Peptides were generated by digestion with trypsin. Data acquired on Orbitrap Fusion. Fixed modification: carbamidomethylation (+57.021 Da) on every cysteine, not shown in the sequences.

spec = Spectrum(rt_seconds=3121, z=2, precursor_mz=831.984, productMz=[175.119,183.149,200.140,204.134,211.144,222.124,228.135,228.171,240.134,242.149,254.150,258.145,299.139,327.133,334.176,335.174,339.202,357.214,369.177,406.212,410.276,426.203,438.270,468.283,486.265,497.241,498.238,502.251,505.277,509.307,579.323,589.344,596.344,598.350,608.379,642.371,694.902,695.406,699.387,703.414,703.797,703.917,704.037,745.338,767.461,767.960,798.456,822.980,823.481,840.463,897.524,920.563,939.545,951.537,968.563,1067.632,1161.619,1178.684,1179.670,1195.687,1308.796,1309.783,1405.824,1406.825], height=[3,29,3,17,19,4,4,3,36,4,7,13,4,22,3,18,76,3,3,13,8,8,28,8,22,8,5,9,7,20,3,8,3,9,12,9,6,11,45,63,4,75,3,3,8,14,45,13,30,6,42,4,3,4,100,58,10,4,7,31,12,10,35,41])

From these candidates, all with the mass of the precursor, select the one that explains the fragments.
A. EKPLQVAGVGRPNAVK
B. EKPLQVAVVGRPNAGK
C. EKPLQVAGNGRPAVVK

EKPLQVAVVGRPNAGK (B). The b and y ion matches total 14 for A, 18 for B and 14 for C.

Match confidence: 99%
Labelled peaks: 183.149: internal PL-CO, 200.140: internal QV-CO, 204.134: y2, 211.144: internal PL, 228.135: internal QV, 240.134: b2-H2O, 242.149: internal LQ, 258.145: b2, 339.202: internal PLQ, 438.270: internal PLQV, 468.283: b4, 486.265: y5, 509.307: internal PLQVA, 596.344: b5, 598.350: y12 2+, 608.379: internal PLQVAV, 642.371: y6, 694.902: b13 2+, 695.406: b6, 699.387: y7, 703.414: y14 2+, 703.917: y14 2+ iso1, 767.461: y15 2+, 767.960: y15 2+ iso1, 798.456: y8, 822.980: p-H2O 2+, 823.481: p-NH3 2+, 897.524: y9, 951.537: y10-NH3, 968.563: y10, 1067.632: y11, 1195.687: y12, 1405.824: y14, 1406.825: y14 iso1